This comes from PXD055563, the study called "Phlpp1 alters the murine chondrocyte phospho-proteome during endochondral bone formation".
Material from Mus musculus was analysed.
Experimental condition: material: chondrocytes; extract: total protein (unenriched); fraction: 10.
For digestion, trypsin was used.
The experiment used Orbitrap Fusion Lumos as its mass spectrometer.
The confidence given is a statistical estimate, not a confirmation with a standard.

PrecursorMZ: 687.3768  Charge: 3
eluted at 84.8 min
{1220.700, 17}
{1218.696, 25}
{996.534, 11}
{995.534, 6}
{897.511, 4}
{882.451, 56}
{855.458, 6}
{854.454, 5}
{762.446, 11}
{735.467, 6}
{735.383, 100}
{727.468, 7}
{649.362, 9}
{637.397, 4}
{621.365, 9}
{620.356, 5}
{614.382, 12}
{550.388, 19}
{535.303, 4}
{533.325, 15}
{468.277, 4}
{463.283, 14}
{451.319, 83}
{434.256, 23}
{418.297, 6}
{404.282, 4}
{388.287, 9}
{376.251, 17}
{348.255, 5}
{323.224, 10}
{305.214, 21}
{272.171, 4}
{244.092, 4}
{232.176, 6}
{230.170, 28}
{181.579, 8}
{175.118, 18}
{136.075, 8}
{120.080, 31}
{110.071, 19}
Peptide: [TMTpro]-EVSDFIQDSGQVK[TMTpro] - firm
Mods: a TMTpro tag on the N-terminus and a TMTpro tag on K13
Elemental formula: C78[13C]14H148N18[15N]4O30
Mass error: +0.1 ppm
Source protein: Sperm-associated antigen 7 (Spag7, Q7TNE3)
Species: Mus musculus
Precursor neutral mass: 2059.109 Da
Order not shown by the fragments: Q7-S9, G10-Q11
Ions assigned: 120.080 (imm. F), 244.092 (internal QD), 305.214 (whole tag), 434.256 (b1), 451.319 (y1), 533.325 (b2), 550.388 (y2), 620.356 (b3), 735.383 (b4), 735.467 (y4), 854.454 (a5), 882.451 (b5), 995.534 (b6)